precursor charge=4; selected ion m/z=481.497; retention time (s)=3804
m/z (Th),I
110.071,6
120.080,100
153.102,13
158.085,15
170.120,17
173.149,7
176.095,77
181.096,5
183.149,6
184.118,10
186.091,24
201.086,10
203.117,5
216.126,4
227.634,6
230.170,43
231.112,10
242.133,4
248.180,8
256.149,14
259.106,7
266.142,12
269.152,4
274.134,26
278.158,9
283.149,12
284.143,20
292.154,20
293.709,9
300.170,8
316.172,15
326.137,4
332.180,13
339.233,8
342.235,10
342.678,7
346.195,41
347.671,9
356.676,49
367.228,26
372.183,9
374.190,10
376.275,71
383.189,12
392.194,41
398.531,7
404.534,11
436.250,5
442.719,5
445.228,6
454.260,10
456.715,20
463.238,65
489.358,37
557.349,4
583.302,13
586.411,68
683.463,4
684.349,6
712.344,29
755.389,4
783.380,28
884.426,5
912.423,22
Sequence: [TMT6plex]-HSEEAEFT[Phospho]PPLK[TMT6plex] 0.99
Modified residues: a TMT 6/10/11-plex tag on the N-terminus, phosphorylation on T8 and a TMT 6/10/11-plex tag on K12
Bond coverage: 10 of 11
Source protein: DNA-directed RNA polymerase I subunit RPA43 (POLR1F, Q3B726)
Taxon: Homo sapiens
Order not shown by the fragments: F7-T8
Matched peaks:
110.071 → imm. H
120.080 → imm. F
184.118 → b(1)^2
201.086 → internal EA
227.634 → b(2)^2
230.170 → tag ion
283.149 → b(3)-H2O^2
292.154 → b(3)^2
293.709 → y(3)^2
339.233 → a(1)
342.235 → y(4)^2
347.671 → b(4)-H2O^2
356.676 → b(4)^2
367.228 → b(1)
376.275 → y(1)
383.189 → b(5)-H2O^2
392.194 → b(5)^2
436.250 → b(2)-H2O
454.260 → b(2)
456.715 → b(6)^2
489.358 → y(2)
583.302 → b(3)
586.411 → y(3)
683.463 → y(4)
684.349 → a(4)
712.344 → b(4)
755.389 → a(5)
783.380 → b(5)
884.426 → a(6)
912.423 → b(6)

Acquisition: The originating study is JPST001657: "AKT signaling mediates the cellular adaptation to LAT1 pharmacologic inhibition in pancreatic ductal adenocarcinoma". Material from Homo sapiens was analysed. The proteins were cleaved with trypsin. Instrument for these spectra: Q Exactive.